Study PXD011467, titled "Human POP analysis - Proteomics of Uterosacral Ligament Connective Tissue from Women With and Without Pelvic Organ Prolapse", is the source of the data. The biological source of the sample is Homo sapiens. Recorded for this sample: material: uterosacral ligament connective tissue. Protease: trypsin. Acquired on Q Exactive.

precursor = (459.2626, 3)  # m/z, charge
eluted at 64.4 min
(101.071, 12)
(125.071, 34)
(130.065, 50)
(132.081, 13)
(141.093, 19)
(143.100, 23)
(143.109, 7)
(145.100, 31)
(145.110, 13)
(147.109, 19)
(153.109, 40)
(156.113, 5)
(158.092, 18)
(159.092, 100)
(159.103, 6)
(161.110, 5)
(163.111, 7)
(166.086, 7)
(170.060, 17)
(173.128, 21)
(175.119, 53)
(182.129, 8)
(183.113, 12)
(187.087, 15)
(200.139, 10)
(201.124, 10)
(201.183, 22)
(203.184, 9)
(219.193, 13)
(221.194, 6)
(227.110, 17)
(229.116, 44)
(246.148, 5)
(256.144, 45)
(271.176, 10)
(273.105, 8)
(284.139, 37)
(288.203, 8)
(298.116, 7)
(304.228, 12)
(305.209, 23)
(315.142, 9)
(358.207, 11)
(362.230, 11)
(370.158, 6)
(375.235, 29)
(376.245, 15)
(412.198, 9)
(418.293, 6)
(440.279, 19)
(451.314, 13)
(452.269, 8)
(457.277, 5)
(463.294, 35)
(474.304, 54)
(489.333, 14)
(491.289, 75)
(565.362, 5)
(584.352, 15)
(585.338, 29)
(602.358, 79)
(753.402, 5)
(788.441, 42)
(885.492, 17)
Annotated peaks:
mz,ion
175.119,y1 +R
288.203,y2 +L
375.235,y3 +S
474.304,y4 +V
602.358,y5 +Q
788.441,y6 +W
885.492,y7 +P
491.289,b1 +(itraq8)-W
158.092,y1-NH3
271.176,y2-NH3
358.207,y3-NH3
457.277,y4-NH3
584.352,y5-H2O
585.338,y5-NH3
463.294,a1
173.128,int SL-CO
183.113,int SL-H2O
201.124,int SL
256.144,int PW-CO
284.139,int PW
412.198,int PWQ
101.071,immonium Q
159.092,immonium W
Match: (itraq8)-WPWQVSLR, probability 0.99
PTMs: an iTRAQ 8-plex tag on the N-terminus; Formula: C59[13C]7H98N17[15N]O14; Intensity explained: 54%; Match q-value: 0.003; Precursor neutral mass: 1374.766 Da; Residues the ladder does not order: none